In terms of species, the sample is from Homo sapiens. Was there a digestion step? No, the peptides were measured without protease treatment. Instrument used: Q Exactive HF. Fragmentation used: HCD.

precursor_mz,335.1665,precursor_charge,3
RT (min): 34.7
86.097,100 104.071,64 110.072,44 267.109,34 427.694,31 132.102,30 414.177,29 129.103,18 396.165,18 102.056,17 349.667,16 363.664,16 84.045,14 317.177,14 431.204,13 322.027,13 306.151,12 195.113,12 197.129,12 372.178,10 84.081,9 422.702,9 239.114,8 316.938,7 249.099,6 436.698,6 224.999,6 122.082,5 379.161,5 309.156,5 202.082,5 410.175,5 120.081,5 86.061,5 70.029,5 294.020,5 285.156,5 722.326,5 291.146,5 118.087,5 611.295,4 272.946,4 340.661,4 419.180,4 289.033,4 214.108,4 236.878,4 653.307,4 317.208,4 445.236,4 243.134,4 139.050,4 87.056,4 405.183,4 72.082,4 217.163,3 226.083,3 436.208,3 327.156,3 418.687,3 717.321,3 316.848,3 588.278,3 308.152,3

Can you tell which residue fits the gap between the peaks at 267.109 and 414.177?
The residue mass of phenylalanine (F) is 147.068, which matches the gap of 147.068.

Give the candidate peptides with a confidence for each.
HEFKSNEL
Est. probability: 95%
Close rivals: none in contention

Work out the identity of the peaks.
86.097: imm. L/I
110.072: imm. H
267.109: b2
427.694: b7-H2O^2+
132.102: y1
414.177: b3
396.165: b3-H2O
102.056: imm. E
363.664: b6-NH3^2+
84.045: imm. E-H2O
306.151: b5-H2O^2+
372.178: b6^2+
84.081: imm. K-NH3
239.114: a2
249.099: b2-H2O
436.698: b7^2+
202.082: int. SN
120.081: imm. F
611.295: b5-H2O
243.134: y2-H2O
87.056: imm. N

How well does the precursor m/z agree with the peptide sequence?
Taking 335.1663 as the calculated m/z, the error equals +0.6 ppm.

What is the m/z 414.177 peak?
Peak at m/z 414.177, assigned b3: the first 3 residues (HEF), charge 1+.

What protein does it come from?
Exportin-2 (CSE1L, P55060), residues 162 to 169.